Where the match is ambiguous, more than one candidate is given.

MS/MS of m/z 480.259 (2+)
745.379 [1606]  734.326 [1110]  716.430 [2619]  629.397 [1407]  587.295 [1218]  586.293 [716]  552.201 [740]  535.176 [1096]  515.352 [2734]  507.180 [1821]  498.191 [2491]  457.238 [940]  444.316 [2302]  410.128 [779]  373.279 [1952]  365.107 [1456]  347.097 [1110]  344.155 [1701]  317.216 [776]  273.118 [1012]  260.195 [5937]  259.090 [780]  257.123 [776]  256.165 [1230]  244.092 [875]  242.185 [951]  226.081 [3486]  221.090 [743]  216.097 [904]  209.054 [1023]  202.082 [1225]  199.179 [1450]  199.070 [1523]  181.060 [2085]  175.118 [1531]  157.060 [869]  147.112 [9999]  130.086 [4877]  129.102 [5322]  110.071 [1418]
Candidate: ENSNAAIIK (0.99)
PTMs: none; Calculated monoisotopic mass: 958.5084 Da; Share of listed intensity explained: 68%; Protein: General transcription factor IIH subunit 1 (GTF2H1, P32780); Residues: 297-305; Organism: Homo sapiens; Order not fixed by the main ion series: E1-N2
Ion assignments: 129.10 is y1-H2O | 130.09 is y1-NH3 | 147.11 is y1 | 202.08 is int NS | 216.10 is a2 | 226.08 is b2-H2O | 242.19 is y2-H2O | 244.09 is b2 | 256.17 is int AAI | 257.12 is int NAA | 260.20 is y2 | 273.12 is int SNA | 344.16 is int SNAA | 373.28 is y3 | 444.32 is y4 | 498.19 is b5-H2O | 515.35 is y5 | 629.40 is y6 | 716.43 is y7

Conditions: Species: Homo sapiens. Experimental condition: strain: A549; material: cell lysate immunoprecipitate; genotype: FGFR3 overexpression; extract: anti-FLAG immunoprecipitation. Protein cleavage by trypsin. Spectra from Orbitrap Exploris 480, fragmentation method HCD.